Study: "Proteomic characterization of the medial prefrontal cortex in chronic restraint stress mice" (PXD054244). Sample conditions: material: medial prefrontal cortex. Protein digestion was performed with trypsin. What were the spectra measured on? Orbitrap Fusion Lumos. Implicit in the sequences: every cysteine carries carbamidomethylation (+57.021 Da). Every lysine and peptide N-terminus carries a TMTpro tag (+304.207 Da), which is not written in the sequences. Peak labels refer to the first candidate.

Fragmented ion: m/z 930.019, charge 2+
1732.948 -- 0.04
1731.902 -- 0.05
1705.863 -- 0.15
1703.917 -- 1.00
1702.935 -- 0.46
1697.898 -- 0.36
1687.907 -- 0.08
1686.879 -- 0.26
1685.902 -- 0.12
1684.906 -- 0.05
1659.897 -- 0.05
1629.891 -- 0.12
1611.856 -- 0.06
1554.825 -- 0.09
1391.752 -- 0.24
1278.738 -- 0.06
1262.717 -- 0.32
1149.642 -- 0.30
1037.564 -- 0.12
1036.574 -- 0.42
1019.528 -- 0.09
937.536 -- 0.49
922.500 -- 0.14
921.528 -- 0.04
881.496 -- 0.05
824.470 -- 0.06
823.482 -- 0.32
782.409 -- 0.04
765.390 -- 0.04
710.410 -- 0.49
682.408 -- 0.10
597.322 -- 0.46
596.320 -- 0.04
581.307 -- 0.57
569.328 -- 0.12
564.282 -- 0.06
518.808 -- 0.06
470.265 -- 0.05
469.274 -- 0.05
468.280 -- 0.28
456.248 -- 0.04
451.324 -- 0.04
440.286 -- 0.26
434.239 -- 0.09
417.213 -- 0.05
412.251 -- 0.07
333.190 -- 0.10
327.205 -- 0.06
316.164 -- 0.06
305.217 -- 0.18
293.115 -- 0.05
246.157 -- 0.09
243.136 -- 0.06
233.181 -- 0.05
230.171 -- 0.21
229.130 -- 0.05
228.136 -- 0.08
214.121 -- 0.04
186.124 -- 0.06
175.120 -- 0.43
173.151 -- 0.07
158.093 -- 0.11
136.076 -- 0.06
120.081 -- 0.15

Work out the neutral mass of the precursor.
From (m/z − 1.00728) × 2 we get 1858.023 Da.

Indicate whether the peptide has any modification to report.
No.

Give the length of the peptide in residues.
13 amino acid residues.

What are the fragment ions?
y5 = 581.307, b3 = 710.410, b5 = 937.536, b2 = 597.322, y1 = 175.120, b4 = 823.482, y11 = 1262.717, y10 = 1149.642, b1 = 468.280, a1 = 440.286, y12 = 1391.752, whole tag = 305.217, F immonium = 120.081, y8 = 922.500, a2 = 569.328, y1-NH3 = 158.093, a3 = 682.408, y3 = 333.190, y4 = 434.239, y9-NH3 = 1019.528, y2 = 246.157, internal-LN = 228.136, Y immonium = 136.076, y3-NH3 = 316.164, y5-NH3 = 564.282, internal-EL = 243.136, internal-LNV = 327.205, b8 = 1278.738, internal-NV-CO = 186.124, y2-NH3 = 229.130, internal-ELLN = 470.265, b12 = 1684.906, y4-NH3 = 417.213, internal-NV = 214.121, internal-NVLE = 456.248

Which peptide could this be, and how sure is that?
YELLNVLEFTSAR 0.99